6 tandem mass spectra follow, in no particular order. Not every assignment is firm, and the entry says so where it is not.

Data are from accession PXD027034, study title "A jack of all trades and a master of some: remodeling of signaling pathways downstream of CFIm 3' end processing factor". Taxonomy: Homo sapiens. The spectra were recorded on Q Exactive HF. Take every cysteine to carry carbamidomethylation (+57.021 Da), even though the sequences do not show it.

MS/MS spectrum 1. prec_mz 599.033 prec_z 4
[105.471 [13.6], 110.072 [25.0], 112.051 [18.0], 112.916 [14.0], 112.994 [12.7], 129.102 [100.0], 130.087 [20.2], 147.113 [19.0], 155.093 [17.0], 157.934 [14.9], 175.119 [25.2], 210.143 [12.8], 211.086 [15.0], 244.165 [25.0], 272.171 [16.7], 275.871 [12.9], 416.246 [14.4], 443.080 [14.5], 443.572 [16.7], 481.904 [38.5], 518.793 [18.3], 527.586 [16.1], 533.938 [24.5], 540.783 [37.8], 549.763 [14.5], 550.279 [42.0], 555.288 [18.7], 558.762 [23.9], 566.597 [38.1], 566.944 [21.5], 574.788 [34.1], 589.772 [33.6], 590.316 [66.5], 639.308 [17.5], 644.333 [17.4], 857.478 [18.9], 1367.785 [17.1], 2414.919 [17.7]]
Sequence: unassigned

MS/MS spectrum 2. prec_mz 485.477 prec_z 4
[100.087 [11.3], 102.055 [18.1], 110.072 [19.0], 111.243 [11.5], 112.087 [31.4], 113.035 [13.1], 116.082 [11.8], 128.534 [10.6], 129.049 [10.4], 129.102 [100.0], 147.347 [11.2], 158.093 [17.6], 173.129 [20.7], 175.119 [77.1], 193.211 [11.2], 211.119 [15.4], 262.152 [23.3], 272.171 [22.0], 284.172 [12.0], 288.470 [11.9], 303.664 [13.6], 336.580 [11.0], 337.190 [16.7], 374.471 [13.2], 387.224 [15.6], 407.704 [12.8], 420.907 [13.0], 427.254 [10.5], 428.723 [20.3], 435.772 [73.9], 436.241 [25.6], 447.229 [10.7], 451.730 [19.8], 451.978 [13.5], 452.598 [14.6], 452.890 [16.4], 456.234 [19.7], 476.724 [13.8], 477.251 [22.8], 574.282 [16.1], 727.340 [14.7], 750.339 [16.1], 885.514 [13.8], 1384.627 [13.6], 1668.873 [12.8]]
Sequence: no confident match

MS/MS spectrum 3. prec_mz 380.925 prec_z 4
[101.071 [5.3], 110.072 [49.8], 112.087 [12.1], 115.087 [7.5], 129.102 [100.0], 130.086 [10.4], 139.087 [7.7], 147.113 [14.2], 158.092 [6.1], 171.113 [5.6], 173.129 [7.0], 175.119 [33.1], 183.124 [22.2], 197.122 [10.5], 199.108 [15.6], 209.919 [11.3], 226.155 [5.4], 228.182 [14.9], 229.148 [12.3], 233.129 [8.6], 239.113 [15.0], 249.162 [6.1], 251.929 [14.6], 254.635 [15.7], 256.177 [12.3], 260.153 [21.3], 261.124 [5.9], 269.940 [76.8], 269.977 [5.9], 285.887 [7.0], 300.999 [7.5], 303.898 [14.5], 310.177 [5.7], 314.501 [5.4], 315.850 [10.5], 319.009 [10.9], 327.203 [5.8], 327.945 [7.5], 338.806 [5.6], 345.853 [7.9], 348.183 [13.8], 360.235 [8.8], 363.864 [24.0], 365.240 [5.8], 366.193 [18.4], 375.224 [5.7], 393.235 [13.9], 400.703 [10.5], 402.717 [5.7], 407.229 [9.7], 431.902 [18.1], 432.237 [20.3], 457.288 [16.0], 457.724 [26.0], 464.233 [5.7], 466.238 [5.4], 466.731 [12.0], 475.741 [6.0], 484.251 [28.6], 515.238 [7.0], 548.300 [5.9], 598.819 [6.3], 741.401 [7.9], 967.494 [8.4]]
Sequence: no peptide assigned

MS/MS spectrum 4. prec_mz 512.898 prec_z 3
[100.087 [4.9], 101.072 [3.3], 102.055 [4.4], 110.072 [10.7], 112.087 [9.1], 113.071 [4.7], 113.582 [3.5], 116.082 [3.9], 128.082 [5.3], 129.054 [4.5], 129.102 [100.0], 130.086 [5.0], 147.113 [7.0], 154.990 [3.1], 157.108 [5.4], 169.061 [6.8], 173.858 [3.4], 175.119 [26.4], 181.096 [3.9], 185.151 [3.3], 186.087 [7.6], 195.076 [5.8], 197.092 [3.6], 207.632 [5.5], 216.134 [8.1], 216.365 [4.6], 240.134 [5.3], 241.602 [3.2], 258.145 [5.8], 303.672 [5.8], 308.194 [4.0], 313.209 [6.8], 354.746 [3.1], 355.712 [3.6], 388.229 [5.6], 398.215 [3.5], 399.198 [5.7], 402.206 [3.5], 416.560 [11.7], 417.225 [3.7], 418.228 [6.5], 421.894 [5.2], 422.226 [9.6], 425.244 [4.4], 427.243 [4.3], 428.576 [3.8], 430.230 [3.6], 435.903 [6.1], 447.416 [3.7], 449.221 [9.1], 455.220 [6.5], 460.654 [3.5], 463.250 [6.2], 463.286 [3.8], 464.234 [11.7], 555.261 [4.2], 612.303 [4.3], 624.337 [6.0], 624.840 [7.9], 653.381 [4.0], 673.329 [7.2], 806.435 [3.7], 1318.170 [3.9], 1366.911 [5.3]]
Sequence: none found

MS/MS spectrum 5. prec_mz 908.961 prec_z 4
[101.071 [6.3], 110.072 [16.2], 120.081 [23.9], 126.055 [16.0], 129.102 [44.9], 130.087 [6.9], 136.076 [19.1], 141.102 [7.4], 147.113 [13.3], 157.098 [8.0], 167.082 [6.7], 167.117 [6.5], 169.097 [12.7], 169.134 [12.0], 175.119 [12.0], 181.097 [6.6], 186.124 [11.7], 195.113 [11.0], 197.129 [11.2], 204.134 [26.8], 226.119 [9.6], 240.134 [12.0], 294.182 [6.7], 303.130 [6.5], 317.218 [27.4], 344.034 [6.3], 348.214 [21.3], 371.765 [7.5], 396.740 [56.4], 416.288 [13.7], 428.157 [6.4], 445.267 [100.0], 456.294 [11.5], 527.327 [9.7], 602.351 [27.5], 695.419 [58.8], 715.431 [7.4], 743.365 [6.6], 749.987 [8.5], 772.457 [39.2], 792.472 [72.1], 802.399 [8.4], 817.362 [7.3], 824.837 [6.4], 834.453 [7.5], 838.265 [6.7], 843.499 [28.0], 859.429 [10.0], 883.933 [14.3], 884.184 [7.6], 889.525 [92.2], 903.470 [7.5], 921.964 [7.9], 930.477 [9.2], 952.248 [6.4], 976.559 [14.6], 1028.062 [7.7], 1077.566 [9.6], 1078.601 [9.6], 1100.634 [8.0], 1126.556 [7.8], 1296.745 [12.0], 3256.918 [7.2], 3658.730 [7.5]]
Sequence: no confident match

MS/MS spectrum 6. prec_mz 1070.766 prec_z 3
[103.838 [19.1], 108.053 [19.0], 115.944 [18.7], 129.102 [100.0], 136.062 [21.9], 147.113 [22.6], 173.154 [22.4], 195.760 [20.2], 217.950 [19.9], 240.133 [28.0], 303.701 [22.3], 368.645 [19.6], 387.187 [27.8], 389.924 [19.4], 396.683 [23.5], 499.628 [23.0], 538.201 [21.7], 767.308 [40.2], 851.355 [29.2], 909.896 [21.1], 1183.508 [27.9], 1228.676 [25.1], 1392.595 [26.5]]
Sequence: no peptide assigned